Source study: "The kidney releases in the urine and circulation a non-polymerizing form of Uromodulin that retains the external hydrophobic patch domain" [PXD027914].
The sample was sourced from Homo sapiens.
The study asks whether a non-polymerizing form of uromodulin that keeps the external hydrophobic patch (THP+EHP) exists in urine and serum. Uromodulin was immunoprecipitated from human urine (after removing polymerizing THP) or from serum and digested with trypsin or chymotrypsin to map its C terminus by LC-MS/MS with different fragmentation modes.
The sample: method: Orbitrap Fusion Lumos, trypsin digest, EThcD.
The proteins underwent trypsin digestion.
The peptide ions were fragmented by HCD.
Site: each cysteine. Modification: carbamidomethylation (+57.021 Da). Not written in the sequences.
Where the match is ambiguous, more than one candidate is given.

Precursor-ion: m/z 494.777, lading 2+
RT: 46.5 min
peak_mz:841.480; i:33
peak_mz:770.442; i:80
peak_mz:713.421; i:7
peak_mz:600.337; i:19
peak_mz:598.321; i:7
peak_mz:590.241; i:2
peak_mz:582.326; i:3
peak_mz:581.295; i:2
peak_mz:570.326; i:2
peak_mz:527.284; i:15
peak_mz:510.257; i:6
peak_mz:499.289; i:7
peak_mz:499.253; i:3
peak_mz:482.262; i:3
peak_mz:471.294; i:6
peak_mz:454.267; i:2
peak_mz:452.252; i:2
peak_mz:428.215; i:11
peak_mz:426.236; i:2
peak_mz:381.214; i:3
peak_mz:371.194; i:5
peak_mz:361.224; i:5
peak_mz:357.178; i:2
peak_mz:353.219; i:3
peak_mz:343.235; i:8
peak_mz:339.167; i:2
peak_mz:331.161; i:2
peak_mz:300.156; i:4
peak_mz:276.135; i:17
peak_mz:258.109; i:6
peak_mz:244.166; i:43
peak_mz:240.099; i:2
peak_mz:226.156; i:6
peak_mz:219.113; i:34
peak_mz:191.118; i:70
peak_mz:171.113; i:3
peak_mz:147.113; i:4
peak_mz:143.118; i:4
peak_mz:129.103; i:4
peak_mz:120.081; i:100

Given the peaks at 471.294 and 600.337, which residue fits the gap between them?
Gap 129.043: glutamate (E), residue mass 129.043.

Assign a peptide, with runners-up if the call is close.
FAGLEQVPK
Reliability: almost certain, 99%

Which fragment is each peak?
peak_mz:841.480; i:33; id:y_8
peak_mz:770.442; i:80; id:y_7
peak_mz:713.421; i:7; id:y_6
peak_mz:600.337; i:19; id:y_5
peak_mz:598.321; i:7; id:unknown
peak_mz:590.241; i:2; id:unknown
peak_mz:582.326; i:3; id:y_5-H2O
peak_mz:581.295; i:2; id:unknown
peak_mz:570.326; i:2; id:unknown
peak_mz:527.284; i:15; id:unknown
peak_mz:510.257; i:6; id:unknown
peak_mz:499.289; i:7; id:unknown
peak_mz:499.253; i:3; id:unknown
peak_mz:482.262; i:3; id:unknown
peak_mz:471.294; i:6; id:y_4
peak_mz:454.267; i:2; id:y_4-NH3
peak_mz:452.252; i:2; id:unknown
peak_mz:428.215; i:11; id:GLEQ internal
peak_mz:426.236; i:2; id:unknown
peak_mz:381.214; i:3; id:unknown
peak_mz:371.194; i:5; id:LEQ internal
peak_mz:361.224; i:5; id:unknown
peak_mz:357.178; i:2; id:EQV internal
peak_mz:353.219; i:3; id:unknown
peak_mz:343.235; i:8; id:y_3
peak_mz:339.167; i:2; id:EQV-H2O internal
peak_mz:331.161; i:2; id:unknown
peak_mz:300.156; i:4; id:GLE internal
peak_mz:276.135; i:17; id:b_3
peak_mz:258.109; i:6; id:EQ internal
peak_mz:244.166; i:43; id:y_2
peak_mz:240.099; i:2; id:EQ-H2O internal
peak_mz:226.156; i:6; id:y_2-H2O
peak_mz:219.113; i:34; id:b_2
peak_mz:191.118; i:70; id:a_2
peak_mz:171.113; i:3; id:GL internal
peak_mz:147.113; i:4; id:y_1
peak_mz:143.118; i:4; id:GL-CO internal
peak_mz:129.103; i:4; id:y_1-H2O
peak_mz:120.081; i:100; id:immonium F